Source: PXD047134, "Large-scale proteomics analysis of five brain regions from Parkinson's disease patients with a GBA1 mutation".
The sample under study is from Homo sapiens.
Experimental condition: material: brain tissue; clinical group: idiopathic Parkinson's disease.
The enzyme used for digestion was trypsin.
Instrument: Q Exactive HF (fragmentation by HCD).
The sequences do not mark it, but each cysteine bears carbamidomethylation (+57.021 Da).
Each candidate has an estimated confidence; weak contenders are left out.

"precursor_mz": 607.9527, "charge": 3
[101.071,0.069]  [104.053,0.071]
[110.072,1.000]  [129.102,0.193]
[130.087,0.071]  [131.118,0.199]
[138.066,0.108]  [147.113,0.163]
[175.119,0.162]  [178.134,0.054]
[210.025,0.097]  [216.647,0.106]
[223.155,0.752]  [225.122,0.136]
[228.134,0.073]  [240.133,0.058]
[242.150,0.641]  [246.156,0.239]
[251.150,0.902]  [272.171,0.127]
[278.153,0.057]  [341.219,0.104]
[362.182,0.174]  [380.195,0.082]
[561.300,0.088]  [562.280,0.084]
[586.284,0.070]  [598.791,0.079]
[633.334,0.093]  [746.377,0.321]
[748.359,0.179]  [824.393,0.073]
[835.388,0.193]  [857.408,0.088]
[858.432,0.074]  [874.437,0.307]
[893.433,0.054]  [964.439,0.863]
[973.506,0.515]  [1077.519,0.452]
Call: VSAMDNTQQVDGSASVGR (prob. 60%); something else (prob. 40%)
Neutral mass: 1820.836 Da
Explained peaks: Imm-Q (101.071), Imm-M (104.053), y1 (175.119), b3-H2O (240.133), y7 (633.334), y8 (748.359)
Probable second peptide in the scan: LQVQGQSIDAR, 2+, precursor 607.83. Ions: b2 (242.150), y2 (246.156), b3 (341.219), y5 (561.300), y7 (746.377), y8 (874.437), y9 (973.506)